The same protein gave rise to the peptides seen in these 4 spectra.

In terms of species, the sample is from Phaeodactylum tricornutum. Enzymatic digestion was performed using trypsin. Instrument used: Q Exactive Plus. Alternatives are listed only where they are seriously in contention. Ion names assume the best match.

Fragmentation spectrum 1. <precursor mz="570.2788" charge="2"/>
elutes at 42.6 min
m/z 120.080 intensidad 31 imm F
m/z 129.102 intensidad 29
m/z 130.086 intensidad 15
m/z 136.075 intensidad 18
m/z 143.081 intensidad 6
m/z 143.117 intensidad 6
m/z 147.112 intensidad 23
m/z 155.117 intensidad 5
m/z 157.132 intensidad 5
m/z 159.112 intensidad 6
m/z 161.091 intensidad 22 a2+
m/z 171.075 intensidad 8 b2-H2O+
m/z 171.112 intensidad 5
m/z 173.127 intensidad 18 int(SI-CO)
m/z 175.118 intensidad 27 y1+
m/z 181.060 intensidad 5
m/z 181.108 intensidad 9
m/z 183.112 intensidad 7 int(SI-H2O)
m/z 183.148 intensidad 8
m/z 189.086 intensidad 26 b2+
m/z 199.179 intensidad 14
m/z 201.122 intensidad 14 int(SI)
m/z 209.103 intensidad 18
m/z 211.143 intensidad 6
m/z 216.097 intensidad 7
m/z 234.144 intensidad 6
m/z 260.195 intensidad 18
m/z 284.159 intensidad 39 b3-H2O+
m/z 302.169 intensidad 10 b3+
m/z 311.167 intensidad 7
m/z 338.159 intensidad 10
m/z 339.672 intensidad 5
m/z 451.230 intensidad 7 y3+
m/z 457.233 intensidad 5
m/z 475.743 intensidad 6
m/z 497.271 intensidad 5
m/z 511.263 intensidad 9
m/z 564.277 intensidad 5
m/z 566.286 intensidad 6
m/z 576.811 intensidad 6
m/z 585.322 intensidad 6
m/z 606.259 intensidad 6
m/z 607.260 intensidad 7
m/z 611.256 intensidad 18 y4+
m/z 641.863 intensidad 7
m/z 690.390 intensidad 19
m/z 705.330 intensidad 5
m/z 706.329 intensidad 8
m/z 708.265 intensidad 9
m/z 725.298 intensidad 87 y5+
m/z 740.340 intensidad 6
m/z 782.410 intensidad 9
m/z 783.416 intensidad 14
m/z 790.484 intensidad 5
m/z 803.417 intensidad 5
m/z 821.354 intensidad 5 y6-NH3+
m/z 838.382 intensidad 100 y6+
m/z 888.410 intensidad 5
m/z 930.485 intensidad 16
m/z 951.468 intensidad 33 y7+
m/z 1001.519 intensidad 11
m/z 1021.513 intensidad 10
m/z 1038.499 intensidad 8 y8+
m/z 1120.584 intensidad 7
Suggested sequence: TSIINC[+57.0215]FER
Chance of being right: 99%

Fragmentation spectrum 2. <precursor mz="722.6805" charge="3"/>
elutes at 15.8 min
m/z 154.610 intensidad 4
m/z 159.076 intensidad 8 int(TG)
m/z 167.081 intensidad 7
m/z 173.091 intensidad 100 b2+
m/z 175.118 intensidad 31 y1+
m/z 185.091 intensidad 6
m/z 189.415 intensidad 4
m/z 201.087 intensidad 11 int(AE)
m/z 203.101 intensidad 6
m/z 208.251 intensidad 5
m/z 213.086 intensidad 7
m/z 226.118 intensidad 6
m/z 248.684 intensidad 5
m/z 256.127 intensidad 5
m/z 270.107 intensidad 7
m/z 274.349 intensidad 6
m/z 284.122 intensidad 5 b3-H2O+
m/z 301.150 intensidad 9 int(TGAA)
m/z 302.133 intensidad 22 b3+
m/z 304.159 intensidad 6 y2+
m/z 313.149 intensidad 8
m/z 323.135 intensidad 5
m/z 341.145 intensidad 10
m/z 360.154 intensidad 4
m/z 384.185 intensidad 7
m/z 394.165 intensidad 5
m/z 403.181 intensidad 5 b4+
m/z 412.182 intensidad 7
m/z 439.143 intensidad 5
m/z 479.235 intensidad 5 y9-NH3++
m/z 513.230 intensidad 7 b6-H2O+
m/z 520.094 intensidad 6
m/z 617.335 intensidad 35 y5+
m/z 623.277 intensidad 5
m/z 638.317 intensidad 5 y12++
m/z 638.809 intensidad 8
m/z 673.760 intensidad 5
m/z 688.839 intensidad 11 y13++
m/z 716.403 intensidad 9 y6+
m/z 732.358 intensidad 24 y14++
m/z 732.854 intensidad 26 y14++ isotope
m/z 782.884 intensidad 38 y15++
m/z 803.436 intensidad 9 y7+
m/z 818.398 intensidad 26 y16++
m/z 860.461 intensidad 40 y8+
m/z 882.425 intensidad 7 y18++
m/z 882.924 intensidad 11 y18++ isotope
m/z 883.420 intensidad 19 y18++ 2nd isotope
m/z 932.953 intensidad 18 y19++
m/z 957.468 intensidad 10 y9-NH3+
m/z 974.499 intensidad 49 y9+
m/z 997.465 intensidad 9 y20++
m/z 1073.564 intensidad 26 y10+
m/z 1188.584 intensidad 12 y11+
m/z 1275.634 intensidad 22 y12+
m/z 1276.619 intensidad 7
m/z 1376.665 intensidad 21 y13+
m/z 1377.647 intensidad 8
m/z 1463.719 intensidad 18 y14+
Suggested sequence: TAETGAATSTSDVNGSVGQKER
Chance of being right: 99%

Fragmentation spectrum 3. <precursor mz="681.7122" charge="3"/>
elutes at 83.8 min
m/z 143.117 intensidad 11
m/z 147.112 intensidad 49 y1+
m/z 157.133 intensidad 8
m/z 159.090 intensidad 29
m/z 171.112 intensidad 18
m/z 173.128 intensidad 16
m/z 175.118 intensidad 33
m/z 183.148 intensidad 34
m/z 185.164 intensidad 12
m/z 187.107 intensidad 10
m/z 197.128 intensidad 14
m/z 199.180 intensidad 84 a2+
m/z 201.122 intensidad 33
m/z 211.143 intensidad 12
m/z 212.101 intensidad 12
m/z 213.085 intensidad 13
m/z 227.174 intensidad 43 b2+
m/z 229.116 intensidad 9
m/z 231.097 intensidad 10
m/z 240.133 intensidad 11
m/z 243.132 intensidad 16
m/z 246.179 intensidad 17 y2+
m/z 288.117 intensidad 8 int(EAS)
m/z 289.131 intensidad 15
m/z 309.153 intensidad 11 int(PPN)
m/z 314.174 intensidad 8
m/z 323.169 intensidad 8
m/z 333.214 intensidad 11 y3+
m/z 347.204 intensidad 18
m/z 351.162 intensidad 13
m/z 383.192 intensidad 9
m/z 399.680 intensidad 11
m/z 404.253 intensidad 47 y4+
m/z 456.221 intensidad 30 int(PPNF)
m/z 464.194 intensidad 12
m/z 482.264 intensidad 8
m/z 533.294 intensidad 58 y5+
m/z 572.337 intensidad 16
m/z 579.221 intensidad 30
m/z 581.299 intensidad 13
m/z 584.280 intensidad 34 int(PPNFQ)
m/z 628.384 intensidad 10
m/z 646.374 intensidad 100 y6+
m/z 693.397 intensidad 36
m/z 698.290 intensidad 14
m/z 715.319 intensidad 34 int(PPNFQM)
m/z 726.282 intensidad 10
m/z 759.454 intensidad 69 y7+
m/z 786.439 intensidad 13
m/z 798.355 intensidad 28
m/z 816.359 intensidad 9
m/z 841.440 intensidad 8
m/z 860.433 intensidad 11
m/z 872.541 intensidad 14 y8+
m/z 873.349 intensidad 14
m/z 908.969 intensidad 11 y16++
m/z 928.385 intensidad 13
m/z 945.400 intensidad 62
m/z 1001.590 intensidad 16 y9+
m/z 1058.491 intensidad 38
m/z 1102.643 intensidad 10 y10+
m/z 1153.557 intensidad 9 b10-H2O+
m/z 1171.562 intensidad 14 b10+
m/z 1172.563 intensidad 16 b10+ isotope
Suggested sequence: LLPPNFQMTELLLEASVK
Chance of being right: 99%

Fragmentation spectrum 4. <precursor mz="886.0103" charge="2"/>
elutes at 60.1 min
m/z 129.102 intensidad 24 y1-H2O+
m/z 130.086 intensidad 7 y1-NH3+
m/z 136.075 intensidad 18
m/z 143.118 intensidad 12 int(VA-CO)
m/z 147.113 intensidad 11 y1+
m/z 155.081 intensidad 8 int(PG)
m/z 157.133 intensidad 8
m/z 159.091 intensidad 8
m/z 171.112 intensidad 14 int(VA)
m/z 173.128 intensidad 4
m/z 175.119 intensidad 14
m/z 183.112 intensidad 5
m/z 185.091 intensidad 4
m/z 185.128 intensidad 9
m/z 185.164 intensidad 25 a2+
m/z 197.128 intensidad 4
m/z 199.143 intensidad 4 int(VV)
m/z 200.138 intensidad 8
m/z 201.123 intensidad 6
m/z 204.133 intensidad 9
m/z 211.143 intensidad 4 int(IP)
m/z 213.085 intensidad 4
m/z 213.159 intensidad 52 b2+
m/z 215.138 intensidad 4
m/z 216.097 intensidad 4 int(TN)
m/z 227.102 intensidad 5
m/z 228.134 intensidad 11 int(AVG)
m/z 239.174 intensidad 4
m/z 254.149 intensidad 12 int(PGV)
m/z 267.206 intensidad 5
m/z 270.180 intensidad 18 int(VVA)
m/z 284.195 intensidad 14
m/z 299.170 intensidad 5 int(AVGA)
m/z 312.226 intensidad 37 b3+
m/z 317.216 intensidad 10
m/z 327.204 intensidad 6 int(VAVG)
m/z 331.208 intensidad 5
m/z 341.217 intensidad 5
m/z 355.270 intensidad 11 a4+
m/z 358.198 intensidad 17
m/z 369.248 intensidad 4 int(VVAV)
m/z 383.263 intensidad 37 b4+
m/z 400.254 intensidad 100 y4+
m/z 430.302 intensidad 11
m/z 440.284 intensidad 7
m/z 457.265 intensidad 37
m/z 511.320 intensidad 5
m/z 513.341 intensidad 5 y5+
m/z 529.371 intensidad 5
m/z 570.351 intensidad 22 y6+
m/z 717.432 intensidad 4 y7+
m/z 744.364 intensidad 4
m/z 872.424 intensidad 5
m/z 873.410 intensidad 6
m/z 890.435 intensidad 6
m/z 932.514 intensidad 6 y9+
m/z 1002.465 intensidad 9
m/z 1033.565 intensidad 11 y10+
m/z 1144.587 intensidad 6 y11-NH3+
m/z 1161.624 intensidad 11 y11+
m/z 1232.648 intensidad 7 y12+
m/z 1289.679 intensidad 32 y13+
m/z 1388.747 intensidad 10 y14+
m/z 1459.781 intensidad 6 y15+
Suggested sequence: LVVAVGAQTNTFGIPGVK
Chance of being right: 99%

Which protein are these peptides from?
NADH:ubiquinone reductase (non-electrogenic) (PTTT1_LOCUS53510, A0A8J9TFD5).

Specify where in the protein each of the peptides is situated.
TAETGAATSTSDVNGSVGQKER (154-175), LVVAVGAQTNTFGIPGVK (279-296), TSIINCFER (313-321), LLPPNFQMTELLLEASVK (414-431).

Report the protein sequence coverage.
Of 654 residues, they cover 67 (10%).